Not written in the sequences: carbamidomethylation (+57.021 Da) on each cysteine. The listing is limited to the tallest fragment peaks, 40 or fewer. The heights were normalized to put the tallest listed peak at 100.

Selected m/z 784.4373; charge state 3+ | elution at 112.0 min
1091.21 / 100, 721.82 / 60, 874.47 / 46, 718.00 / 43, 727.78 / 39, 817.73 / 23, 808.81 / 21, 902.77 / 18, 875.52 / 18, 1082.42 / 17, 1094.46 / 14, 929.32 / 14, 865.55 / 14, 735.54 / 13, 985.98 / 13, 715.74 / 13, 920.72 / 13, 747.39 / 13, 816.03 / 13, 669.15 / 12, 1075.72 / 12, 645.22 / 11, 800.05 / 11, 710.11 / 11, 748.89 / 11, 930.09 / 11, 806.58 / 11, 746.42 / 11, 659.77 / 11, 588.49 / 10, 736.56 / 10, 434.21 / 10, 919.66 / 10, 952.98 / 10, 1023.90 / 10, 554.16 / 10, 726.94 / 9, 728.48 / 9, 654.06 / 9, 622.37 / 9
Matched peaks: 434.21 (y4), 747.39 (y7 +EAI), 1075.72 (y10 +SIQ), 659.77 (y12++ +NQ), 865.55 (y16++), 985.98 (y18++ +LQ), 1091.21 (y20++ +PL), 622.37 (b6), 735.54 (b7 +I), 806.58 (b8 +A), 919.66 (b9 +L)
Call: AVPLLQIALDNQSIQEAIESAK
P(correct): 90%
Alternatives: none found
Chemical formula: C103H175N27O35
Theoretical neutral mass: 2350.2744 Da
Precursor mass error: +6.7 ppm
Matched intensity: 30%
Backbone bonds with an ion: 10 of 21
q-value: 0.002
Protein match: 3-keto-L-gulonate-6-phosphate decarboxylase UlaD (ulaD, A0A223MAR9)
Neutral mass: 2350.290 Da
Residues the ladder does not order: A1-V2, P3-L4, L5-Q6, N11-Q12, S13-Q15, E16-I18, E19-K22

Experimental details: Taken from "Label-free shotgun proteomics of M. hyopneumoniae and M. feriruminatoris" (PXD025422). The study's record names Mesomycoplasma hyopneumoniae 232 and Mycoplasma feriruminatoris. The digestion used trypsin. Spectra were acquired by CID fragmentation; the instrument was LTQ Orbitrap Velos. Fragments were measured at unit resolution, so match them within 0.5 m/z.